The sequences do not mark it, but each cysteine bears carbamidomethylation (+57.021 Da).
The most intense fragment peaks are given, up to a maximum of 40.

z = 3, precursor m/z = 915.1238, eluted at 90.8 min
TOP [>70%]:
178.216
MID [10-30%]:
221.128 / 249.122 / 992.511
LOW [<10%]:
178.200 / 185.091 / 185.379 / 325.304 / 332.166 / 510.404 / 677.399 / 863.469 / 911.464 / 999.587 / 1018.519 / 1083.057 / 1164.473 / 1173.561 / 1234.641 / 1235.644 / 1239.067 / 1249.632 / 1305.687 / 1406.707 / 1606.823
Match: TFTTQETITNAETAK[+114.0429]EWFLQAAK - probable
Modified residues: a diglycine remnant of ubiquitin on K15
Molecular formula: C122H187N31O41
Monoisotopic mass: 2742.3501 Da
Explained intensity: 43%
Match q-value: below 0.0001
Source protein: Glucose-6-phosphate isomerase (GPI, P06744)
Stretches of unproven order: T1-F2, T3-Q5, T7-I8, T9-N10, A11-T13, F18-K23
Peak labels: 677.399 y6, 863.469 y7, 992.511 y8, 1234.641 y9, 1305.687 y10, 1606.823 y13, 911.464 y15++, 1018.519 y17++, 1083.057 y18++, 249.122 b2, 332.166 b3-H2O, 221.128 a2, 1235.644 y9 iso1

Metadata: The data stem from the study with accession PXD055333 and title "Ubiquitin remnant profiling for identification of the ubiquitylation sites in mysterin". Derived from Homo sapiens. The sample: strain: HEK293T; material: cells; genotype: mysterin wild type overexpression; extract: K-ε-GG ubiquitin remnant peptide enrichment. Enzyme used for proteolysis: trypsin. Instrument and fragmentation method: Orbitrap Fusion Lumos, HCD.